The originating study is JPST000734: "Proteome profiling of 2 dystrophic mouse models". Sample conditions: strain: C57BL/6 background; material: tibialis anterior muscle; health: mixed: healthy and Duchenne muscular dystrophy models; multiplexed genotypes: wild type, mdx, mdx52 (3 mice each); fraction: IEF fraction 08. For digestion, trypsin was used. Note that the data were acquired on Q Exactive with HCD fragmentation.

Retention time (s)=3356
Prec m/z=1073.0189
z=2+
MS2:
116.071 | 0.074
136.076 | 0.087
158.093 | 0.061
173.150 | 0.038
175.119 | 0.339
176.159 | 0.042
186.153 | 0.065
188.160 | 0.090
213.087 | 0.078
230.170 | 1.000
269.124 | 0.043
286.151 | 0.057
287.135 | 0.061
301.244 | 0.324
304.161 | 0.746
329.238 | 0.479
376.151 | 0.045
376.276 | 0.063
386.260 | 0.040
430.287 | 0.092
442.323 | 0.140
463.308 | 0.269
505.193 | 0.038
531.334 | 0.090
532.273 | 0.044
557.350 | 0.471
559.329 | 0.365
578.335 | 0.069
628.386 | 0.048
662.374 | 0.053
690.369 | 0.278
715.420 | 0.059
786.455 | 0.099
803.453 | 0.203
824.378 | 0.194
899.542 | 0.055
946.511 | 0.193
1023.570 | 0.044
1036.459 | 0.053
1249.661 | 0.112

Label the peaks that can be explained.
m/z 136.076: imm. Y
m/z 158.093: y1-17
m/z 175.119: y1
m/z 213.087: internal PD
m/z 230.170: whole tag
m/z 286.151: y2-18
m/z 287.135: y2-17
m/z 301.244: a1
m/z 304.161: y2
m/z 329.238: b1
m/z 376.151: internal YPD
m/z 430.287: b2
m/z 505.193: internal PDYE
m/z 531.334: a3
m/z 532.273: y4
m/z 559.329: b3
m/z 662.374: a4
m/z 690.369: b4
m/z 803.453: b5
m/z 824.378: y6
m/z 946.511: b6
m/z 1036.459: y8

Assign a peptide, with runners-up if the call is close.
- (tmt)-VTEMLE(me)YPDYELDER [0.90]

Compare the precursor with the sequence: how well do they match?
Error +2.1 ppm vs. calculated m/z 1073.0166.

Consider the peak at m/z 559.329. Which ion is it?
The ion b3 accounts for m/z 559.329: the first 3 residues (VTE), charge 1+.

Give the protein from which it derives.
Titin (Ttn, A2ASS6), residues 31916 to 31930.

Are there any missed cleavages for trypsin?
Zero.